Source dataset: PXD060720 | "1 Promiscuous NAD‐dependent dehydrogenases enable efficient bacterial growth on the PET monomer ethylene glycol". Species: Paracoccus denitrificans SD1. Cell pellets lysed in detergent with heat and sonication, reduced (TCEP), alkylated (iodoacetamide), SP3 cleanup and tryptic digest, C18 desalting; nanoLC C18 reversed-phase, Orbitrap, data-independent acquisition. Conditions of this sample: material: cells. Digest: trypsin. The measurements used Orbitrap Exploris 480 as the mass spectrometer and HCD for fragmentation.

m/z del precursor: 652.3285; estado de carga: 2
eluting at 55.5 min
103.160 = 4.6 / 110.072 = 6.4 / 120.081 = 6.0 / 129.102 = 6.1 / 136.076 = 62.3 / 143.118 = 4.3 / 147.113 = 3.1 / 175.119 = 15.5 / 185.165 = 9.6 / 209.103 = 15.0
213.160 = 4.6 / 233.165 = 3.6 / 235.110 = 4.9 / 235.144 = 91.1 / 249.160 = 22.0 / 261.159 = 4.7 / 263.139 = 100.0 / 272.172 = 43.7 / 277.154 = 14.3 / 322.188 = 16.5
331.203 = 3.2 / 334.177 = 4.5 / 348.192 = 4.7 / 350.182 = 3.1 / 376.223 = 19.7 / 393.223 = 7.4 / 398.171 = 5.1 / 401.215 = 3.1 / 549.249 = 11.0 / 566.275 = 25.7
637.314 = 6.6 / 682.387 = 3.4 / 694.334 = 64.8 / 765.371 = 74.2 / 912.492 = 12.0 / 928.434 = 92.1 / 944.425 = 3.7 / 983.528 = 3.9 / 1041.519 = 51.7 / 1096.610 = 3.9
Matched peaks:
y1 +R: 175.12
y4 +PMY: 566.28
y5 +A: 637.31
y6 +G: 694.33
y7 +A: 765.37
y8 +Y: 928.43
y9 +I: 1041.52
b2 +YV: 263.14
b3 +I: 376.22
y4-NH3: 549.25
a2: 235.14
internal VI-CO: 185.17
internal VI: 213.16
internal IY-CO: 249.16
internal IY: 277.15
internal IYA: 348.19
imm. Y: 136.08
Proposed sequence: YVIYAGAPMYR
Confidence: 99%
Mods: none | Chemical formula: C62H90N14O15S | Calculated mass: 1302.6431 Da | Error: -0.5 ppm | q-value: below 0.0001 | Species: Paracoccus denitrificans | Precursor neutral mass: 1302.642 Da | Residues the ladder does not order: Y1-V2, P8-Y10